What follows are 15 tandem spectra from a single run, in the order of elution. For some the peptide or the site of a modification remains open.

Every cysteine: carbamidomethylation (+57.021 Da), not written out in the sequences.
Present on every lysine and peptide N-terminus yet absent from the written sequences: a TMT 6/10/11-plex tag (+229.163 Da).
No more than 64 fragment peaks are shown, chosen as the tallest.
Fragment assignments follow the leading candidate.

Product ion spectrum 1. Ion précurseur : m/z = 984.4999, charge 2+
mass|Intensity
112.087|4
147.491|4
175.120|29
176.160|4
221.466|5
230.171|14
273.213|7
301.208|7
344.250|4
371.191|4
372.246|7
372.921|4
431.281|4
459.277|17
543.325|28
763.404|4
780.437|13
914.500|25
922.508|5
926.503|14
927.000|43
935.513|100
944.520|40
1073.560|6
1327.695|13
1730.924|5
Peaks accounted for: y(1) (175.120), y(5) (543.325), b(1) (301.208), b(2) (372.246), b(3) (459.277), y(8)-H3PO4 (780.437), b(8)-NH3 (1073.560), b(11)-H3PO4 (1327.695), b(13)-H3PO4 2+ (763.404), a(1) (273.213), a(2) (344.250), a(3) (431.281), prec-H3PO4 2+ (935.513), imm(R-NH3) (112.087), intact tag (230.171)
Candidate: AASPYSQRPAS(+79.97)PTAVR
Match confidence: 0.90
Precursor mass error: +1.2 ppm | Share of listed intensity explained: 63% | Residues the ladder does not order: P4-S11, P12-V15

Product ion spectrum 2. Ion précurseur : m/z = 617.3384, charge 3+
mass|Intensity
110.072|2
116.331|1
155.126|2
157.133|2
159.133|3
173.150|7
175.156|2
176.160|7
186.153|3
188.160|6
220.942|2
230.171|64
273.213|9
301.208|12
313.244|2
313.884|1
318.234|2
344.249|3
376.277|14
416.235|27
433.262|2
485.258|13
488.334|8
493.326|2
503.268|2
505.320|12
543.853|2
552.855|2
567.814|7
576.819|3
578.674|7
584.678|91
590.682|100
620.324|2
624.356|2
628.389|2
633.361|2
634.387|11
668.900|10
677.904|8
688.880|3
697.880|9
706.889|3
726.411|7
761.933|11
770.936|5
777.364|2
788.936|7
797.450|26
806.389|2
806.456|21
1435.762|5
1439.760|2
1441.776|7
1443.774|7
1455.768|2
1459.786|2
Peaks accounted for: y(1) (376.277), y(2) (505.320), y(4) 2+ (488.334), y(5) 2+ (552.855), y(6) 2+ (634.387), b(1) (301.208), b(2) (416.235), y(5)-H2O 2+ (543.853), y(7)-H3PO4 2+ (668.900), y(8)-H3PO4 2+ (726.411), b(3)-H3PO4 (485.258), b(5)-H3PO4 (777.364), b(6)-H3PO4 2+ (567.814), b(7)-H3PO4 2+ (624.356), b(8)-H3PO4 2+ (688.880), a(1) (273.213), prec-H3PO4 3+ (584.678), intact tag (230.171)
Candidate: ADS(+79.97)YEKLEK
Match confidence: 0.99
Precursor mass error: +4.9 ppm | Share of listed intensity explained: 51% | Residues the ladder does not order: K6-L7

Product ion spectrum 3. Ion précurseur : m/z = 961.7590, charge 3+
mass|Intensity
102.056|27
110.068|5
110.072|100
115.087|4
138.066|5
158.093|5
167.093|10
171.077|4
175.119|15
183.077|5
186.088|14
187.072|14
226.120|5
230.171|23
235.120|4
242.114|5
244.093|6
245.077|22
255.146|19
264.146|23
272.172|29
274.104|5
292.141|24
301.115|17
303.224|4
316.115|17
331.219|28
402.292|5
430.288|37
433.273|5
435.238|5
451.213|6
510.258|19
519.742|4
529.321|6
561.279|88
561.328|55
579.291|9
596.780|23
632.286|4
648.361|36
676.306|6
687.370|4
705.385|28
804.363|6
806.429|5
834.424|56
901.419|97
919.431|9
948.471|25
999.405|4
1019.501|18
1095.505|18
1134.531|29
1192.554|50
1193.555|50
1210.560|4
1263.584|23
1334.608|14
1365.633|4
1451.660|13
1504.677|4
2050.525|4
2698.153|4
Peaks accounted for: y(1) (175.119), y(2) (272.172), y(3) (435.238), y(8) (999.405), b(1) (331.219), b(2) (430.288), b(3) (561.328), b(4) (648.361), b(5) (705.385), b(6) (834.424), b(7) (948.471), b(8) (1019.501), b(9) (1134.531), b(10) (1263.584), b(11) (1334.608), y(1)-NH3 (158.093), y(2)-NH3 (255.146), y(5)-H3PO4 (561.279), y(6)-H3PO4 (676.306), y(7)-H3PO4 (804.363), y(8)-H3PO4 (901.419), y(8)-H3PO4 2+ (451.213), y(9)-H3PO4 2+ (519.742), y(10)-H3PO4 (1095.505), y(11)-H3PO4 (1192.554), y(11)-H3PO4 2+ (596.780), y(14)-H3PO4 (1451.660), b(5)-H2O (687.370), b(13)-H2O (1504.677), a(1) (303.224), a(2) (402.292), a(6) (806.429), int NA (186.088), int GE (187.072), int PQ (226.120), int HP (235.120), int EN (244.093), int DE (245.077), int SGE (274.104), int PGH (292.141), int GEN (301.115), int ADE (316.115), imm(E) (102.056), imm(H) (110.072), intact tag (230.171), y(11)-H3PO4 iso1 (1193.555)
Candidate: TVMSGENADEASTAPGHPQDGS(+79.97)YPR
Match confidence: 0.99
Precursor mass error: +5.9 ppm | Share of listed intensity explained: 89% | Residues the ladder does not order: S12-H17, P18-S22

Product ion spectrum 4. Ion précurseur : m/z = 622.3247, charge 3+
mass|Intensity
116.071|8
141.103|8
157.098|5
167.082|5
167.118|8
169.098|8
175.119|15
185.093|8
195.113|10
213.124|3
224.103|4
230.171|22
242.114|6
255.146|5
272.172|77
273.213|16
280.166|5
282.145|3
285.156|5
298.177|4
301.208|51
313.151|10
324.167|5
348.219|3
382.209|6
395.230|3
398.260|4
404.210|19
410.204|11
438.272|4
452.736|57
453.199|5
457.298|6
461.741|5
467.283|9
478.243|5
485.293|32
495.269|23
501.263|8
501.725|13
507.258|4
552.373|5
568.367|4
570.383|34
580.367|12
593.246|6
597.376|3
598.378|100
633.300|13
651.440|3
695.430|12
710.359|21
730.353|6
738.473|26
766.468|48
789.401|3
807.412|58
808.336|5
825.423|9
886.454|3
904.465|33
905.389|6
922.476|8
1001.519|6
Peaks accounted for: y(1) (175.119), y(2) (272.172), y(5) (593.246), y(8) (808.336), y(9) (905.389), y(9) 2+ (453.199), y(10) 2+ (501.725), b(1) (301.208), b(2) (398.260), b(3) (485.293), b(4) (598.378), b(5) (695.430), b(6) (766.468), y(2)-NH3 (255.146), y(5)-H3PO4 (495.269), y(8)-H3PO4 (710.359), y(9)-H3PO4 (807.412), y(9)-H3PO4 2+ (404.210), y(10)-H3PO4 (904.465), y(10)-H3PO4 2+ (452.736), y(11)-H3PO4 (1001.519), y(11)-H3PO4 2+ (501.263), b(3)-H2O (467.283), b(4)-H2O (580.367), a(1) (273.213), a(3) (457.298), a(4) (570.383), a(6) (738.473), int PA-CO (141.103), int PS-CO (157.098), int PS-H2O (167.082), int PP-CO (167.118), int PA (169.098), int PS (185.093), int PP (195.113), int PSG-H2O (224.103), int PSG (242.114), int PSL-H2O (280.166), int PPS (282.145), int PSL (298.177), int PSGA (313.151), int PSLP (395.230), int PPSGA (410.204), int PPPSGA (507.258), intact tag (230.171)
Candidate: APSLPAPPPSGAPGS(+79.97)PR
Match confidence: 0.99
Precursor mass error: +4.1 ppm | Share of listed intensity explained: 89% | Residues the ladder does not order: S10-A12, P13-S15

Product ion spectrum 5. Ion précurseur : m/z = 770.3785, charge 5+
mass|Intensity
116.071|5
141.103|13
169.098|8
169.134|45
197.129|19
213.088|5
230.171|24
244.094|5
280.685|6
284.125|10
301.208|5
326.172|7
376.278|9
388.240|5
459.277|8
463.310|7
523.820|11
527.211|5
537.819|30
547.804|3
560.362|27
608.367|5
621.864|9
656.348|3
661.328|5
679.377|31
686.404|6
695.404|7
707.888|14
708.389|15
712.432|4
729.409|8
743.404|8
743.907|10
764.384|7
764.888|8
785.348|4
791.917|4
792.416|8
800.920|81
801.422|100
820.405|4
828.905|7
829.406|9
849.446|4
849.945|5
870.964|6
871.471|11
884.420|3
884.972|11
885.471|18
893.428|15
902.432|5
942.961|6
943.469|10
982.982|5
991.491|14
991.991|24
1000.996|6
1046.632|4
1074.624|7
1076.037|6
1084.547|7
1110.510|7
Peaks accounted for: y(1) (376.278), y(2) (463.310), y(3) (560.362), y(3) 2+ (280.685), b(1) (301.208), b(2) (388.240), b(3) (459.277), b(5) (712.432), b(9) (1074.624), b(9) 2+ (537.819), b(11) 2+ (621.864), b(12) 2+ (679.377), b(13) 2+ (707.888), b(14) 2+ (743.404), b(15) 2+ (800.920), b(16) 2+ (849.446), b(17) 2+ (884.972), y(5)-H3PO4 (686.404), y(9)-H3PO4 (1084.547), y(11)-H3PO4 2+ (656.348), y(13)-H3PO4 2+ (764.384), y(14)-H3PO4 2+ (828.905), y(15)-H3PO4 2+ (893.428), y(16)-H3PO4 2+ (942.961), y(17)-H3PO4 2+ (991.491), b(5)-NH3 (695.404), b(15)-H2O 2+ (791.917), a(9) (1046.632), int AP-CO (141.103), int AP (169.098), int PV-CO (169.134), int PV (197.129), int DP (213.088), int ADG (244.094), int PAD (284.125), int PVE (326.172), int PADGAD (527.211), intact tag (230.171), b(13) 2+ iso1 (708.389), b(14) 2+ iso1 (743.907), y(13)-H3PO4 2+ iso1 (764.888), b(15)-H2O 2+ iso1 (792.416), b(15) 2+ iso1 (801.422), y(14)-H3PO4 2+ iso1 (829.406), b(16) 2+ iso1 (849.945), b(17) 2+ iso1 (885.471), y(16)-H3PO4 2+ iso1 (943.469), y(17)-H3PO4 2+ iso1 (991.991)
Candidate: ASAPRPPPAPADGADPAPVEESEARPDGEGS(+79.97)PSK
Match confidence: 0.98
Precursor mass error: +2.4 ppm | Share of listed intensity explained: 88% | Residues the ladder does not order: P4-R5, P6-A9, P10-A11, P18-S31

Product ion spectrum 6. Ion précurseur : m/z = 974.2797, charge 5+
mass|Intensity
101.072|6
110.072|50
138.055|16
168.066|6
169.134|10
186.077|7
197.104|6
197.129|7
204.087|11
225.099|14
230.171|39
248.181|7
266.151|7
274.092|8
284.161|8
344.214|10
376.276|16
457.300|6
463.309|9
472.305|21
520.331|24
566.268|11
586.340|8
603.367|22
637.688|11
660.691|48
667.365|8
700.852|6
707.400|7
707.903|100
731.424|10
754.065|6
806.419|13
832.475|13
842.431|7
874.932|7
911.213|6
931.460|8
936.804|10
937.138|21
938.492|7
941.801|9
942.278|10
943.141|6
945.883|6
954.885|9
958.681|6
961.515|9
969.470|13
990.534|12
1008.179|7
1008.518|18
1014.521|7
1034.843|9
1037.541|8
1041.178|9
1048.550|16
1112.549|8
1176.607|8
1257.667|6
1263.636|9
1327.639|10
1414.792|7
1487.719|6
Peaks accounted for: y(1) (376.276), y(2) (463.309), y(3) (520.331), y(4) (667.365), y(8) (1112.549), y(10) (1327.639), b(1) (344.214), b(2) (457.300), b(3) (586.340), b(4) 2+ (472.305), b(9) (1414.792), b(9) 2+ (707.903), b(14) 3+ (637.688), b(22) 3+ (969.470), y(4)-CH4SO (603.367), y(5)-CH4SO (731.424), y(6)-CH4SO (832.475), y(7)-CH4SO (961.515), y(8)-CH4SO (1048.550), y(9)-CH4SO (1176.607), y(10)-CH4SO (1263.636), b(15)-H3PO4 2+ (990.534), int PVS-H2O (266.151), int PVS (284.161), imm(Q) (101.072), imm(H) (110.072), intact tag (230.171)
Candidate: NIEKPTGTDPAGRDS(+79.97)PIQSCQDLTPVSHSQSETQM(+15.99)GSK
Match confidence: 0.80
Other possibilities: NIEKPTGTDPAGRDSPIQSCQDLT(+79.97)PVSHSQSETQM(+15.99)GSK (confidence 0.05)

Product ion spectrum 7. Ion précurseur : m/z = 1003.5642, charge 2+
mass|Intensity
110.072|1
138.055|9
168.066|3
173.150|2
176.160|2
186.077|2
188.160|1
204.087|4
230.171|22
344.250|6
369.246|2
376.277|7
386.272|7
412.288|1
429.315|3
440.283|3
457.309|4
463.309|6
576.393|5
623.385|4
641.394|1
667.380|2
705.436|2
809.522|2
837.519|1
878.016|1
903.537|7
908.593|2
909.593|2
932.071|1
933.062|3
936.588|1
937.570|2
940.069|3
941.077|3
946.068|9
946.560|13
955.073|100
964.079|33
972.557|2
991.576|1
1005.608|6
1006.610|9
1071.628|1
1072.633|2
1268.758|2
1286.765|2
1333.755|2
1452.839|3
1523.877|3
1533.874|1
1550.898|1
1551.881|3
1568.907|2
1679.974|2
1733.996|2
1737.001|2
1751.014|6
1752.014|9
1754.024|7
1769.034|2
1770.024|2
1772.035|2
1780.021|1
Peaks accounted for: y(1) (376.277), y(2) (463.309), y(3) (576.393), y(4) (705.436), y(6) (903.537), b(1) (386.272), b(2) (457.309), b(4) (641.394), b(6) (837.519), b(7) (936.588), y(7)-H3PO4 (972.557), y(8)-H3PO4 (1071.628), b(2)-NH3 (440.283), b(4)-H2O (623.385), b(8)-H3PO4 (1005.608), a(2) (429.315), a(6) (809.522), a(7) (908.593), intact tag (230.171), a(7) iso1 (909.593), y(8)-H3PO4 iso1 (1072.633)
Candidate: RAPSPVVS(+79.97)PTELSK
Match confidence: 0.99
Precursor mass error: +6.2 ppm | Share of listed intensity explained: 26% | Residues the ladder does not order: P3-S4, P5-V6, P9-T10

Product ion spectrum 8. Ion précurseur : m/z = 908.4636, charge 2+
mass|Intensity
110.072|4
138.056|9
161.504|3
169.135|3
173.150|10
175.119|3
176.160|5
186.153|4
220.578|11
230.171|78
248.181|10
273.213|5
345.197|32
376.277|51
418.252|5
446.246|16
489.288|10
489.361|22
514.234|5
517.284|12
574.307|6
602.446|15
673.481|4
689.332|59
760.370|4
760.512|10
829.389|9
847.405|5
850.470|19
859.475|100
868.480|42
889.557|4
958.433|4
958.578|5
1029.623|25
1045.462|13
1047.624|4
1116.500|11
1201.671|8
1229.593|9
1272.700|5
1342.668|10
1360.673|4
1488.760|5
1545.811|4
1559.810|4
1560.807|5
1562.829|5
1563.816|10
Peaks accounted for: y(1) (376.277), y(2) (489.361), y(3) (602.446), y(4) (673.481), y(5) (760.512), y(6) (889.557), b(1) (345.197), b(2) (446.246), b(3) (517.284), b(4) (574.307), b(5) (689.332), b(6) (760.370), y(7)-H3PO4 (958.578), y(8)-H3PO4 (1029.623), y(10)-H3PO4 (1201.671), y(11)-H3PO4 (1272.700), b(7)-H3PO4 (829.389), b(8)-H3PO4 (958.433), b(9)-H3PO4 (1045.462), b(10)-H3PO4 (1116.500), b(11)-H3PO4 (1229.593), b(12)-H3PO4 (1342.668), a(2) (418.252), a(3) (489.288), prec-H3PO4 2+ (859.475), intact tag (230.171)
Candidate: DTAGDAS(+79.97)ESALLK
Match confidence: 0.95
Precursor mass error: +3.2 ppm | Share of listed intensity explained: 75% | Residues the ladder does not order: none

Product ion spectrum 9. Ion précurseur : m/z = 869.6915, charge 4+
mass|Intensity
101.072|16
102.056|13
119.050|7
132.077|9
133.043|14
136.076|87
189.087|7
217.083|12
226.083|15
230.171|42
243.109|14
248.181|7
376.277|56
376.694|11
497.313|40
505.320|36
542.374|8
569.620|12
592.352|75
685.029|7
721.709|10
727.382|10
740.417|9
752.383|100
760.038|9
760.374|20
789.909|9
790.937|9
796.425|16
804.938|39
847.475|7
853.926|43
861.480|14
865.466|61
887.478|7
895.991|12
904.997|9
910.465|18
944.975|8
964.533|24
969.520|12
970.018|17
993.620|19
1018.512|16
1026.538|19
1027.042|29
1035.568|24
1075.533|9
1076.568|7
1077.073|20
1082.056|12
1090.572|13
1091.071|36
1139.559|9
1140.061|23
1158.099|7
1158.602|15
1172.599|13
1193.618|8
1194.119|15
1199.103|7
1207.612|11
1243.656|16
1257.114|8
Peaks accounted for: y(1) (376.277), y(2) (505.320), y(3) (592.352), y(4) (752.383), y(4) 2+ (376.694), y(5) (865.466), y(6) (964.533), y(7) (1035.568), b(2) (542.374), b(13) 2+ (853.926), b(13) 3+ (569.620), b(14) 2+ (910.465), b(16) 2+ (1018.512), b(17) 2+ (1075.533), b(18) 2+ (1139.559), b(18) 3+ (760.038), b(7)-H3PO4 (993.620), b(7)-H3PO4 2+ (497.313), b(12)-H3PO4 2+ (740.417), b(13)-H3PO4 2+ (804.938), b(14)-H3PO4 2+ (861.480), b(15)-H3PO4 2+ (904.997), b(15)-H2O 2+ (944.975), b(16)-H3PO4 2+ (969.520), b(17)-H3PO4 2+ (1026.538), b(18)-H3PO4 2+ (1090.572), b(20)-H3PO4 2+ (1207.612), int SE-CO (189.087), int SE (217.083), int NQ (243.109), imm(Q) (101.072), imm(E) (102.056), imm(C(cam)) (133.043), imm(Y) (136.076), intact tag (230.171), b(18) 3+ iso1 (760.374), b(16)-H3PO4 2+ iso1 (970.018), b(17)-H3PO4 2+ iso1 (1027.042), b(18) 2+ iso1 (1140.061)
Candidate: RRPVSVS(+79.97)PSSSQEISENQYAVICSEK
Match confidence: 0.85
Other possibilities: RRPVS(+79.97)VSPSSSQEISENQYAVICSEK (confidence 0.10)
Precursor mass error: +4.3 ppm | Share of listed intensity explained: 77% | Residues the ladder does not order: R1-R2, P3-E13, S15-E16

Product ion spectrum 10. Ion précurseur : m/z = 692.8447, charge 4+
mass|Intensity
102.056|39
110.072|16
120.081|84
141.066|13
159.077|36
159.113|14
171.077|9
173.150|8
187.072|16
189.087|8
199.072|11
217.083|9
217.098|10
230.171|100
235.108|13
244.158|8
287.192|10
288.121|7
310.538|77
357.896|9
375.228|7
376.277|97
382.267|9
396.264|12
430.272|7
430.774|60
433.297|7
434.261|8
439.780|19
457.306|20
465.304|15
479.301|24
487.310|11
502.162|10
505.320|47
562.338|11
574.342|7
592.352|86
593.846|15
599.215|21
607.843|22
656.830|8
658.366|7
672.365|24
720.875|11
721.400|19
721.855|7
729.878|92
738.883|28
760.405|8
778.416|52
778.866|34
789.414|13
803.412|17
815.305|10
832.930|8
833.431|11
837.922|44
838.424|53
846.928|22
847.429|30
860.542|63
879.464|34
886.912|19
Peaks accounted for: y(1) (376.277), y(2) (505.320), y(3) (592.352), y(4) (721.400), y(5) (778.416), y(6) (879.464), b(1) (287.192), b(2) (434.261), b(3) 2+ (396.264), b(7) 2+ (656.830), b(9) 2+ (778.866), y(2)-H2O (487.310), y(2)-H2O 2+ (244.158), y(3)-H2O (574.342), y(5)-H2O (760.405), b(4)-H3PO4 (860.542), b(4)-H3PO4 2+ (430.774), b(5)-H3PO4 2+ (479.301), b(7)-H3PO4 2+ (607.843), b(8)-H3PO4 2+ (672.365), b(9)-H3PO4 2+ (729.878), b(10)-H3PO4 2+ (803.412), b(11)-H3PO4 2+ (846.928), b(11)-H2O 2+ (886.912), int TG-H2O (141.066), int TG (159.077), int GE (187.072), int ES-CO (189.087), int ES-H2O (199.072), int ES (217.083), int FS-H2O (217.098), int FS (235.108), int TGE (288.121), int PCED (502.162), int PPCED (599.215), imm(E) (102.056), imm(F) (120.081), intact tag (230.171), b(11)-H3PO4 2+ iso1 (847.429)
Candidate: GFKS(+79.97)PPCEDFSVTGESEK
Match confidence: 0.99
Precursor mass error: +4.1 ppm | Share of listed intensity explained: 73% | Residues the ladder does not order: S4-C7, E8-D9, F10-V12

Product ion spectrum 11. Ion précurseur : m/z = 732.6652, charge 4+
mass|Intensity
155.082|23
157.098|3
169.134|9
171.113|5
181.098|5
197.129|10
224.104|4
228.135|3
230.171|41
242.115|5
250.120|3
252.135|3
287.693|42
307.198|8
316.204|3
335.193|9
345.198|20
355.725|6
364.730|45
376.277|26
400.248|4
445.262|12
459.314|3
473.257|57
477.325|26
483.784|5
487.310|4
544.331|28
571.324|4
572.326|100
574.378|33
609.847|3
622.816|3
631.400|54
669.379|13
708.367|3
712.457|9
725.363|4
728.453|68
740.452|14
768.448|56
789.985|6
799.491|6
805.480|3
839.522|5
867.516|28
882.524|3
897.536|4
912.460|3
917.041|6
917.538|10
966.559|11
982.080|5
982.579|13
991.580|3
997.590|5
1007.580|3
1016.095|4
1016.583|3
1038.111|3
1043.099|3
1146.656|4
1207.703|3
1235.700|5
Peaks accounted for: y(1) (376.277), y(2) (477.325), y(3) (574.378), y(3) 2+ (287.693), y(4) (631.400), y(4) 2+ (316.204), y(5) (728.453), y(5) 2+ (364.730), y(6) (799.491), y(6) 2+ (400.248), y(8) (997.590), b(1) (345.198), b(2) (473.257), b(3) (572.326), b(4) (669.379), b(5) (768.448), b(6) (867.516), b(11) 2+ (789.985), b(13) 2+ (882.524), y(2)-H2O (459.314), y(4)-H2O 2+ (307.198), y(5)-H2O 2+ (355.725), y(16)-H3PO4 2+ (982.080), b(14)-H3PO4 2+ (917.041), b(16)-H3PO4 2+ (1016.095), a(2) (445.262), a(3) (544.331), a(5) (740.452), a(6) (839.522), int PG (155.082), int VP-CO (169.134), int VP (197.129), int PGS-H2O (224.104), int QV (228.135), int PGS (242.115), int PGP (252.135), int PGSLK (712.457), intact tag (230.171), b(14)-H3PO4 2+ iso1 (917.538)
Candidate: DQVPVVPGSLKGQS(+79.97)PTAPGPTK
Match confidence: 0.95
Precursor mass error: +6.1 ppm | Share of listed intensity explained: 88% | Residues the ladder does not order: P7-K11, G12-Q13, P15-T16

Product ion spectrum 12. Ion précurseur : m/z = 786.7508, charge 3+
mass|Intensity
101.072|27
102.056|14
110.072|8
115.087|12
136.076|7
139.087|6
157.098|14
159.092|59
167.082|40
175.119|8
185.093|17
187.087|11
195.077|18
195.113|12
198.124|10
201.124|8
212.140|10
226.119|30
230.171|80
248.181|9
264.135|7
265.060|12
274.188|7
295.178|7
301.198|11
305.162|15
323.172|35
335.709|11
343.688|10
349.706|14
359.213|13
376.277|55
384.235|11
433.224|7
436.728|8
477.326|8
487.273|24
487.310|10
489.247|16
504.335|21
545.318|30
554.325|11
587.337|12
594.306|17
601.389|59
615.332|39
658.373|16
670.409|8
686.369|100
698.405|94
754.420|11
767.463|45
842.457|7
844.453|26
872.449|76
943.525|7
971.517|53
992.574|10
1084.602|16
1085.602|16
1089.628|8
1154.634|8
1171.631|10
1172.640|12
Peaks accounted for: y(1) (376.277), y(2) (504.335), y(3) (601.389), y(3) 2+ (301.198), y(5) 2+ (433.224), y(8) 2+ (594.306), b(1) (359.213), b(2) (487.273), b(3) (615.332), b(4) (686.369), b(5) (872.449), b(6) (971.517), b(7) (1084.602), b(8) (1171.631), y(2)-NH3 (487.310), y(4)-H3PO4 (670.409), y(4)-H3PO4 2+ (335.709), y(5)-H3PO4 (767.463), y(5)-H3PO4 2+ (384.235), y(7)-H3PO4 (992.574), y(8)-H3PO4 (1089.628), y(8)-H3PO4 2+ (545.318), a(3) (587.337), a(4) (658.373), a(5) (844.453), a(6) (943.525), int SP-CO (157.098), int SP-H2O (167.082), int SP (185.093), int PP (195.113), int PQ-CO (198.124), int IS (201.124), int PQ (226.119), int PS(+79.97) (265.060), int PPQ (323.172), imm(Q) (101.072), imm(E) (102.056), imm(W) (159.092), intact tag (230.171), b(7) iso1 (1085.602), b(8) iso1 (1172.640)
Candidate: EQQAWVISPPQPS(+79.97)PQK
Match confidence: 0.99
Precursor mass error: +5.1 ppm | Share of listed intensity explained: 78% | Residues the ladder does not order: P9-Q11, P12-S13

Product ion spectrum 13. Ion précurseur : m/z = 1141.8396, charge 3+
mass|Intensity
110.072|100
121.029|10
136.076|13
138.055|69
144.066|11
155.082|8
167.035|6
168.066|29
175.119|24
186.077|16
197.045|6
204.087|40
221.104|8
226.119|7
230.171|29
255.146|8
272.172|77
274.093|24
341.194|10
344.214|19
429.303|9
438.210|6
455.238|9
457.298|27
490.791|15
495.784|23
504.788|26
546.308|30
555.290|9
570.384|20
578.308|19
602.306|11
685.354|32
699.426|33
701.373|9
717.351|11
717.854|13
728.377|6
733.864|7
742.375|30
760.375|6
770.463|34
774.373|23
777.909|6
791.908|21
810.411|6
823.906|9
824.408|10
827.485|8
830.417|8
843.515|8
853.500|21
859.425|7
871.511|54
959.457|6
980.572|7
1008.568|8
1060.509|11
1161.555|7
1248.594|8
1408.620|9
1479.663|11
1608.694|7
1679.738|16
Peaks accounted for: y(1) (175.119), y(2) (272.172), b(1) (344.214), b(2) (457.298), b(3) (570.384), b(4) (699.426), b(5) (770.463), b(6) (871.511), b(7) (1008.568), b(7) 2+ (504.788), b(8) 2+ (578.308), b(10) 2+ (717.351), b(11) 2+ (774.373), b(12) 2+ (823.906), b(13) 2+ (859.425), y(2)-NH3 (255.146), y(3)-H3PO4 (341.194), y(4)-H3PO4 (455.238), y(5)-H3PO4 (602.306), y(6)-H3PO4 (701.373), y(7)-H3PO4 (830.417), y(9)-H3PO4 (1060.509), y(10)-H3PO4 (1161.555), y(11)-H3PO4 (1248.594), y(12)-H3PO4 (1408.620), y(13)-H3PO4 (1479.663), y(14)-H3PO4 (1608.694), y(15)-H3PO4 (1679.738), b(6)-H2O (853.500), b(7)-H2O 2+ (495.784), a(2) (429.303), a(6) (843.515), a(7) (980.572), imm(H) (110.072), imm(Y) (136.076), intact tag (230.171), b(10) 2+ iso1 (717.854), b(12) 2+ iso1 (824.408)
Candidate: NIIEATHM(+15.99)YDNVAEACSTTEEVFNS(+79.97)PR
Match confidence: 0.99
Precursor mass error: -0.9 ppm | Share of listed intensity explained: 64% | Residues the ladder does not order: Y9-D10, E14-S25

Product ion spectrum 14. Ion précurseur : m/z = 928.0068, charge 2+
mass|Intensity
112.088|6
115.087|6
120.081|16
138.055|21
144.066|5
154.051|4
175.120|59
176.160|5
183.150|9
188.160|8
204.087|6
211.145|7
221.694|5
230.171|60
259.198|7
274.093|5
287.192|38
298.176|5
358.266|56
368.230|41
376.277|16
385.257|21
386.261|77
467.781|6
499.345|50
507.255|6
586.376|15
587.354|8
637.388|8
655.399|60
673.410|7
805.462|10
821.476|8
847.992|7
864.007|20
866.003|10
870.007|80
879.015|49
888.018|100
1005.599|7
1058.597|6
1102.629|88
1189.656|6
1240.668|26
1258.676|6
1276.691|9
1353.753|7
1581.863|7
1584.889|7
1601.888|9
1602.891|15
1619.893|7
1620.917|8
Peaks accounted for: y(1) (175.120), y(3) (385.257), y(5) (587.354), y(7) (805.462), y(10) (1102.629), b(1) (287.192), b(2) (386.261), b(3) (499.345), b(4) (586.376), y(3)-NH3 (368.230), y(12)-H3PO4 (1258.676), b(5)-H3PO4 (655.399), a(1) (259.198), a(2) (358.266), prec-H3PO4 2+ (879.015), int PI-CO (183.150), int PI (211.145), int PSL (298.176), imm(R-NH3) (112.088), imm(F) (120.081), intact tag (230.171)
Candidate: GVLSS(+79.97)PSLAFTTPIR
Match confidence: 0.95
Precursor mass error: +7.3 ppm | Share of listed intensity explained: 61% | Residues the ladder does not order: P6-L8, A9-F10, P13-I14

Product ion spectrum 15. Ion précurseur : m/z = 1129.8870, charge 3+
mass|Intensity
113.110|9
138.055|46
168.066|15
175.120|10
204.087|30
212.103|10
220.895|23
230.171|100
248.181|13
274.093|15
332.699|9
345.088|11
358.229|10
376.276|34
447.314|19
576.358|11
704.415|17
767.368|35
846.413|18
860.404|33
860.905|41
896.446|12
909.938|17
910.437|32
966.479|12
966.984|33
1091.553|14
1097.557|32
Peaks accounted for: y(1) (376.276), y(2) (447.314), y(3) (576.358), y(4) (704.415), b(11) 2+ (767.368), b(12) 2+ (860.404), b(13) 2+ (909.938), b(14) 2+ (966.479), intact tag (230.171), b(12) 2+ iso1 (860.905), b(13) 2+ iso1 (910.437)
Candidate: SSQSERELEEEWVIVS(+79.97)DEEIQEAK
Match confidence: 0.90
Precursor mass error: +6.5 ppm | Share of listed intensity explained: 53% | Residues the ladder does not order: S1-E11, V15-I20

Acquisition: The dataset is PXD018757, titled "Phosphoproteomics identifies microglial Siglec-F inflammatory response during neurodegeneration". Material from Mus musculus was analysed. Sample conditions: method: TMT labelled, phosphopeptide enrichment, LC-MS/MS. Protein cleavage by trypsin. Precursor fragmentation: HCD.